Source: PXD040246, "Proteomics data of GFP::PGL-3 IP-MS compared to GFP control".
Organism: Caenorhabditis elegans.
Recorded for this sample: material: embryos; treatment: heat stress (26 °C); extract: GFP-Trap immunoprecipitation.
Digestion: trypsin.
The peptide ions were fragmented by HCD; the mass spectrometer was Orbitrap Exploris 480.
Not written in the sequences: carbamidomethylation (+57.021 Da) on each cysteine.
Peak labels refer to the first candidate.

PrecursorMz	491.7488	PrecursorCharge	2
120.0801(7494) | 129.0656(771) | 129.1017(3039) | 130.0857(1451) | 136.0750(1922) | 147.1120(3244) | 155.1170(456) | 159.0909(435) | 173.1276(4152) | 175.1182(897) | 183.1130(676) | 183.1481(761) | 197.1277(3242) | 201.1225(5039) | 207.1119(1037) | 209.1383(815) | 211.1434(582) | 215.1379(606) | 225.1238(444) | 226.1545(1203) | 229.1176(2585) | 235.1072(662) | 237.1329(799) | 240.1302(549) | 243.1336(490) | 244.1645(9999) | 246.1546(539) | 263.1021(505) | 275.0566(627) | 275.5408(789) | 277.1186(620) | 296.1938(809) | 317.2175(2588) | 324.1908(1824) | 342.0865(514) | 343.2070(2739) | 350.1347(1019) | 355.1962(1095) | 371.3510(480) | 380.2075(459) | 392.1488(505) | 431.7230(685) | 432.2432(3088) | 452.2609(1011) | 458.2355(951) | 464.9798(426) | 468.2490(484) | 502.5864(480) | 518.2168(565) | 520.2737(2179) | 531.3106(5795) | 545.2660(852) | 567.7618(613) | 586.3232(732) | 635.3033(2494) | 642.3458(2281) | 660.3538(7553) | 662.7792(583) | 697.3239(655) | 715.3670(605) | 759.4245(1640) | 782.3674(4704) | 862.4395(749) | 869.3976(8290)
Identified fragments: 120.0801 = imm. F, 129.1017 = y_1-H2O, 130.0857 = y_1-NH3, 147.1120 = y_1, 173.1276 = a_2, 183.1130 = b_2-H2O, 201.1225 = b_2, 207.1119 = internal SF-CO, 226.1545 = y_2-H2O, 235.1072 = internal SF, 244.1645 = y_2, 263.1021 = internal FD, 277.1186 = internal FE, 350.1347 = internal SFD, 355.1962 = y_3-H2O, 520.2737 = y_4, 635.3033 = y_5, 782.3674 = y_6, 869.3976 = y_7
Hits: {"ISFDFEPK": 0.99}
Mods: none
Error: +2.3 ppm
Intensity explained: 51%
Bond coverage: 6 of 7
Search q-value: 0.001